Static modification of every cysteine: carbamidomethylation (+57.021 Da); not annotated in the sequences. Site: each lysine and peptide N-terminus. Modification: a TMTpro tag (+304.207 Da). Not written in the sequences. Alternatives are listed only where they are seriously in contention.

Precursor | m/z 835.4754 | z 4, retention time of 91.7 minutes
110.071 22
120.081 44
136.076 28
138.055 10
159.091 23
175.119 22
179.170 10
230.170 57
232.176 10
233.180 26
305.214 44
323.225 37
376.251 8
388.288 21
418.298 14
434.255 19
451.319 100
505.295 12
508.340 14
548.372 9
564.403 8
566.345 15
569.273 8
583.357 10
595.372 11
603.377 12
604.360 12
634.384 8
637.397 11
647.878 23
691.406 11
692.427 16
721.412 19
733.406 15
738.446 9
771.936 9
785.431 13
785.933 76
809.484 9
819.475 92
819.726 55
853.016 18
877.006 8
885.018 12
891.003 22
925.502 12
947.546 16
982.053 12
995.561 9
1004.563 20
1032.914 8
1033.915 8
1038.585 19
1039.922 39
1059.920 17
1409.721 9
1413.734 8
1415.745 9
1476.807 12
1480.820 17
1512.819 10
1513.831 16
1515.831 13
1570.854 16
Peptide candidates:
1) EAVEKEFEPLLNWM[Oxidation]KDK (confidence 0.99)
Modified residues: oxidation on M14 | Calculated monoisotopic mass: 3337.8738 Da | Precursor mass error: -0.4 ppm | Intensity explained: 52% | Bond coverage: 13 of 16 | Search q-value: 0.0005 | Protein match: Endoplasmin (HSP90B1, P14625) | Position in protein: 609-625
Matched peaks:
| m/z | ion |
|---|---|
| 120.081 | immonium F |
| 159.091 | immonium W |
| 305.214 | whole tag |
| 434.255 | b1 |
| 451.319 | y1 |
| 505.295 | b2 |
| 566.345 | y2 |
| 583.357 | b5++ |
| 604.360 | b3 |
| 647.878 | b6++ |
| 721.412 | b7++ |
| 733.406 | b4 |
| 785.933 | b8++ |
| 819.475 | precursor-CH4SO++++ |
| 819.726 | precursor-CH4SO++++ M+1 |
| 853.016 | y9-CH4SO++ |
| 885.018 | y9++ |
| 891.003 | b10++ |
| 947.546 | b11++ |
| 995.561 | b12-H2O++ |
| 1004.563 | b12++ |
| 1570.854 | b8 |

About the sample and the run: Species sampled: Homo sapiens. The proteins had been digested by trypsin. Spectra were recorded on Orbitrap Exploris 480 using HCD fragmentation.